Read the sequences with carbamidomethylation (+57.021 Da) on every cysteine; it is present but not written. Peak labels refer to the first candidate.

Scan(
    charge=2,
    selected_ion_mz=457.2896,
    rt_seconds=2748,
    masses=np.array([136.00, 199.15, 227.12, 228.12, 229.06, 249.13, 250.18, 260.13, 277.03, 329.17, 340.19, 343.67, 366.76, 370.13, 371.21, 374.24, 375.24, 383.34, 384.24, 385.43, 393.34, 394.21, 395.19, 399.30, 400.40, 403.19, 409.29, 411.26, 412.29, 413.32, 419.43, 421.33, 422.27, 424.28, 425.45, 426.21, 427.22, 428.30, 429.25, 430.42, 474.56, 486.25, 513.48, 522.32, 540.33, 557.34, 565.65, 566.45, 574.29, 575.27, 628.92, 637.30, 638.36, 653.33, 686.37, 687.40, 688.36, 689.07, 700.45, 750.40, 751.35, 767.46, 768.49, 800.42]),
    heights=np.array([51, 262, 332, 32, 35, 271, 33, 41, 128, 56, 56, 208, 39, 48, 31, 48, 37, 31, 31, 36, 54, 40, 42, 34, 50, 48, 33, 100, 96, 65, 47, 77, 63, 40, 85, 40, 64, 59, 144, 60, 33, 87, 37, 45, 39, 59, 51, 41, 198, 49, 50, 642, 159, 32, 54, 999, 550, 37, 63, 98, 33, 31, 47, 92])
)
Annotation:
374.24,y3 +INK
574.29,y5 +EA
687.40,y6 +L
800.42,y7 +L
227.12,b2 +IL
340.19,b3 +L
540.33,b5 +EA
653.33,b6 +I
767.46,b7 +N
557.34,y5-NH3
522.32,b5-H2O
750.40,b7-NH3
199.15,a2
575.27,y5 13C
688.36,y6 13C
751.35,b7-NH3 13C
Hits:
* ILLEAINK (prob. 50%)
* IILEAINK (prob. 50%)
I/L variants: identical fragment masses.
Precursor neutral mass: 912.565 Da

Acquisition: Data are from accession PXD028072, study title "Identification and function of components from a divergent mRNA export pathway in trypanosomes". The sample was sourced from Trypanosoma cruzi Dm28c. Sample details: strain: Dm28c; treatment: pull-down bait TcSub2. The proteins were cleaved with trypsin. Instrument | LTQ Orbitrap XL ETD. Fragment m/z values are accurate only to about 0.5.